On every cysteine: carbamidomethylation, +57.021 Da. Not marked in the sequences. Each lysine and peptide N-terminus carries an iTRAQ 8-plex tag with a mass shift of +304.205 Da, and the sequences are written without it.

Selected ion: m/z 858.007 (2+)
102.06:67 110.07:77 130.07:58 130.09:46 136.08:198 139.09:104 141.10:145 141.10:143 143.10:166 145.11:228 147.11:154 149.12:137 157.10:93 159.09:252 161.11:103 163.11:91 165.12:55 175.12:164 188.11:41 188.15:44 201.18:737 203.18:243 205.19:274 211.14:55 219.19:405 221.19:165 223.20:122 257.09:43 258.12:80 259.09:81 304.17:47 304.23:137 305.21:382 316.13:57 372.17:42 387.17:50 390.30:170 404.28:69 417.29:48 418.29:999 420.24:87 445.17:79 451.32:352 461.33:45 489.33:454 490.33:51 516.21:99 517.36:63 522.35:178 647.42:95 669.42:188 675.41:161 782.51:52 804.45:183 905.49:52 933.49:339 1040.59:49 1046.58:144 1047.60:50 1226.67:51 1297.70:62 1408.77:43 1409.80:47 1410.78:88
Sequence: IAWEELFAK, probability 99%
Modified residues: only the fixed ones; Backbone bonds with an ion: 8 of 8; Source protein: transketolase (PHATRDRAFT_29260, B7G5R3); Residues: 309-317; Taxon: Phaeodactylum tricornutum; Neutral mass: 1713.999 Da
Fragment annotation:
imm. E: 102.06
imm. W: 159.09
intact tag: 305.21
int EEL: 372.17
int AWE: 387.17
a1: 390.30
b1: 418.29
int WEE: 445.17
y1: 451.32
a2: 461.33
b2: 489.33
int AWEE: 516.21
y2: 522.35
a3: 647.42
y3: 669.42
b3: 675.41
y4: 782.51
b4: 804.45
b5: 933.49
y6: 1040.59
b6: 1046.58
y7: 1226.67
y8: 1297.70

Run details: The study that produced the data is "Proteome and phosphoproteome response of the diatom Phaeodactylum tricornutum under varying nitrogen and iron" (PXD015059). organism=Phaeodactylum tricornutum. Experimental condition: material: cells. Proteolysis: trypsin. The spectra were recorded on LTQ Orbitrap Velos.